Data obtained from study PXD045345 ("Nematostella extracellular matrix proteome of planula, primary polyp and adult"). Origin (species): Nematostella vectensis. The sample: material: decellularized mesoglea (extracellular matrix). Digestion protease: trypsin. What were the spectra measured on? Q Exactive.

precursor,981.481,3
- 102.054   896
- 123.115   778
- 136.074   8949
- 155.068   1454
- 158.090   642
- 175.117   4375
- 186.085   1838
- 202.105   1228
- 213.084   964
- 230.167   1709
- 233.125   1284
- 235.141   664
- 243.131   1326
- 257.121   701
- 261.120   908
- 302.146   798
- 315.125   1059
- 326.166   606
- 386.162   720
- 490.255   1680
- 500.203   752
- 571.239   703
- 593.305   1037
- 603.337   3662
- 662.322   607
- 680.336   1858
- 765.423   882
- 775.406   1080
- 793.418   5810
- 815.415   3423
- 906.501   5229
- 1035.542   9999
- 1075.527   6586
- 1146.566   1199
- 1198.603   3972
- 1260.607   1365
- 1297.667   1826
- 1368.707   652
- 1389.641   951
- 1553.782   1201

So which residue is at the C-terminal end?
R, arginine.

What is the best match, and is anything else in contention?
(+229.16)-FSESIIEYVANAENAPYPDISLDR [0.90]

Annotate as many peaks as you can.
immonium E (102.054), immonium Y (136.074), y1-NH3 (158.090), y1 (175.117), int AN (186.085), int PD (213.084), cleaved tag (230.167), int PY-CO (233.125), int IE (243.131), int ANA (257.121), int PY (261.120), int NAE (315.125), int PDI (326.166), int ANAE (386.162), y4 (490.255), b3 (593.305), y5 (603.337), b4-H2O (662.322), b4 (680.336), a5 (765.423), b5-H2O (775.406), b5 (793.418), y7 (815.415), b6 (906.501), b7 (1035.542), y9 (1075.527), y10 (1146.566), b8 (1198.603), y11 (1260.607), b9 (1297.667), b10 (1368.707), y12 (1389.641), b12 (1553.782)

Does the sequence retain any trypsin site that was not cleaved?
None present.

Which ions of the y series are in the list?
y1, y4, y5, y7, y9, y10, y11 and y12.